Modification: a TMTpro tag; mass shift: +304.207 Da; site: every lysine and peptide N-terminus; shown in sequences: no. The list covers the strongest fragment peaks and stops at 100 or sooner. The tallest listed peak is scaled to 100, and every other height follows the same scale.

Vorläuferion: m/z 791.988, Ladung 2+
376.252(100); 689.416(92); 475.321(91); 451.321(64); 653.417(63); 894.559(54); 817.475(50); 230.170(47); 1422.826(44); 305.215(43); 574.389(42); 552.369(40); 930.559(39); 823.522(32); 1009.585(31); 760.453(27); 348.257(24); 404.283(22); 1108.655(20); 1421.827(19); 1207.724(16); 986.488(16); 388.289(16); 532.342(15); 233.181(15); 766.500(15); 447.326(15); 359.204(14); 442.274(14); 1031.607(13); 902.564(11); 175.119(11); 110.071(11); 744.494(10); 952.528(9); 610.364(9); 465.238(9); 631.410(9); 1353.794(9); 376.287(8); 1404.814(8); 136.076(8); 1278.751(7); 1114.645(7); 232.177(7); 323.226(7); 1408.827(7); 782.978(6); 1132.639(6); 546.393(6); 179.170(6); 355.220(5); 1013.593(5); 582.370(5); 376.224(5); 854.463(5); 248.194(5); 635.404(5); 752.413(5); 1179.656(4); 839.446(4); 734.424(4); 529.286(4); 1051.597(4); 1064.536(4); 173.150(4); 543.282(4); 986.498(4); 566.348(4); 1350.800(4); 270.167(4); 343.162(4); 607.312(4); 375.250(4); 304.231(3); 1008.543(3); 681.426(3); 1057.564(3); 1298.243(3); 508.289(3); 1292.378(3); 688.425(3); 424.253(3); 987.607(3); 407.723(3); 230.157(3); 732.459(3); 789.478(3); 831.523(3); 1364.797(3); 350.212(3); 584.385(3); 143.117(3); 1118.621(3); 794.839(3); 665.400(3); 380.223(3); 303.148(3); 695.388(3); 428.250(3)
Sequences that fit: {"AVVDAGITTK": "99%"}
PTMs: only the fixed ones
Elemental formula: C58[13C]14H125N13[15N]4O21
Backbone bonds with an ion: 9 of 9
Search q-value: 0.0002
Neutral mass: 1581.961 Da
Marked peaks:
305.215,cleaved tag
343.162,internal VDAG
348.257,a1
376.252,b1
447.326,a2
451.321,y1
475.321,b2
546.393,a3
552.369,y2
574.389,b3
635.404,y3-H2O
653.417,y3
689.416,b4
732.459,a5
760.453,b5
766.500,y4
782.978,precursor-H2O²⁺
789.478,a6
817.475,b6
823.522,y5
894.559,y6
902.564,a7
930.559,b7
1009.585,y7
1013.593,b8-H2O
1031.607,b8
1108.655,y8
1114.645,b9-H2O
1207.724,y9

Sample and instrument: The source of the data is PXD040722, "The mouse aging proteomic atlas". The specimen is from Mus musculus. Sample conditions: strain: C57BL/6J; genotype: wild type; mixed in run: ages 6, 15, 24 and 30 months. Digestion: trypsin. Tandem mass spectra were obtained on Orbitrap Fusion Lumos.